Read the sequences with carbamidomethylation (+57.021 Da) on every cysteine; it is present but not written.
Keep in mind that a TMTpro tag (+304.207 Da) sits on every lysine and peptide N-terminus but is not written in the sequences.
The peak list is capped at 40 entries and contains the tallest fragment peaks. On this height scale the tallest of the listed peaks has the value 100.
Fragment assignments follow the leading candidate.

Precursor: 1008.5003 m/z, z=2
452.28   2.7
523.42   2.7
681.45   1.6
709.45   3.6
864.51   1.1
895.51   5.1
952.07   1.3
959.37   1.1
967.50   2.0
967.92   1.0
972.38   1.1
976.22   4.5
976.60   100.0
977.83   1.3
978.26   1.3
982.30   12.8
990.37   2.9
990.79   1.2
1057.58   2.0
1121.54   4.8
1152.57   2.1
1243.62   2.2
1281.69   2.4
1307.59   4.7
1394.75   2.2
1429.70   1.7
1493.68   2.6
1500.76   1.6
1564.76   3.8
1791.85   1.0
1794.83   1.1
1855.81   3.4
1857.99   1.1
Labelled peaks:
m/z 1121.54: y11
m/z 1307.59: y12 +W
m/z 1493.68: y13 +W
m/z 1564.76: y14 +A
m/z 452.28: b1 +F
m/z 523.42: b2 +A
m/z 709.45: b3 +W
m/z 895.51: b4 +W
m/z 1152.57: b7 +GAE
m/z 1281.69: b8 +E
m/z 1394.75: b9 +L
m/z 976.60: y9-NH3
m/z 681.45: a3
Rank 1: FAWWGAEELGM[+15.9949]VGSR (firm, 99%)
Mods: oxidation on M11 | Theoretical neutral mass: 2014.9896 Da | Precursor error: -1.7 ppm | Matched intensity: 75% | Bond coverage: 7 of 14 | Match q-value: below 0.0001 | Source protein: Aminopeptidase Y (Arg, Lys, Leu preference) (KY5_6276c, A0A291QII5) | Organism: Streptomyces formicae | Precursor neutral mass: 2014.986 Da | Order not fixed by the main ion series: G5-E7, G10-R15

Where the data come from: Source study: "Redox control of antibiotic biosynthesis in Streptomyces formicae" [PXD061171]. Sample: Streptomyces formicae. Peptides were generated by digestion with trypsin. Data were collected with CID fragmentation on Orbitrap Eclipse. MS2 resolution: low (0.5 m/z tolerance).